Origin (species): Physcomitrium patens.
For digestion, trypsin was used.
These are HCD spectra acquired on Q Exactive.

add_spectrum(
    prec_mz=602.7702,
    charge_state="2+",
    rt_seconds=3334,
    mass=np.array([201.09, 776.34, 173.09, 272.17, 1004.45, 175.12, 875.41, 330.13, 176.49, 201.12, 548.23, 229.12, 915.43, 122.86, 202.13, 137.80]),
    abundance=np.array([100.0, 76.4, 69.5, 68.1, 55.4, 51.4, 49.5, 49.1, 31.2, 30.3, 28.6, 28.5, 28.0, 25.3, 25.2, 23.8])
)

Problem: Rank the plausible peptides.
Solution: AEEVEVDEER
Conf.: near certain, 99%

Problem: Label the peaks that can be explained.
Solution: 201.09: b(2) | 776.34: y(6) | 173.09: a(2) | 1004.45: y(8) | 175.12: y(1) | 875.41: y(7) | 330.13: b(3) | 201.12: internal EV-CO | 548.23: y(4) | 229.12: internal EV

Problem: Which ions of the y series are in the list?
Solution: y1, y4, y6, y7 and y8.

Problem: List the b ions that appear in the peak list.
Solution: b2 and b3.

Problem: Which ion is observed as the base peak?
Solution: m/z 201.09 is due to b(2), that is, the first 2 residues (AE), charge 1+.